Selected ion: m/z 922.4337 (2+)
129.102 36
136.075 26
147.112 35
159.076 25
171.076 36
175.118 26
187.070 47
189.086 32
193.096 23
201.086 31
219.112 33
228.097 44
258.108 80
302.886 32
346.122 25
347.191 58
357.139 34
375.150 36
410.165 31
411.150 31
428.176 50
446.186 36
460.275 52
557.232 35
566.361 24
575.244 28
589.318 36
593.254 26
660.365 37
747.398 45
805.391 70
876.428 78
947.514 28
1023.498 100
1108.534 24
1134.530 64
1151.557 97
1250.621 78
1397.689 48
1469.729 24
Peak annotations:
  147.11 y1
  347.19 y3
  460.28 y4
  589.32 y5
  805.39 y7
  876.43 y8
  1023.50 y9
  1151.56 y10
  1250.62 y11
  1397.69 y12
  189.09 b2
  375.15 b4
  446.19 b5
  593.25 b6
  129.10 y1-H2O
  1134.53 y10-NH3
  171.08 b2-H2O
  228.10 b3-H2O
  357.14 b4-H2O
  428.18 b5-H2O
  575.24 b6-H2O
  159.08 internal TG
  187.07 internal GE
  201.09 internal EA
  219.11 internal AF
  258.11 internal GEA
  346.12 internal SQ[Deamidated]E
First choice: STGEAFVQFASQ[Deamidated]EIAEK at M+1
ID confidence: probable, 90%
Modified residues: deamidation on Q12
Formula: C81H123N19O30
Theoretical neutral mass: 1841.8683 Da
Share of listed intensity explained: 77%

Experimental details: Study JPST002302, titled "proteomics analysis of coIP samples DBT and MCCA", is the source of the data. Taxonomy: Mus musculus. Sample details: genotype: wild type; treatment: anti-DBT antibody pull-down. Digested with trypsin. MS2 spectra: HCD, acquired on Q Exactive.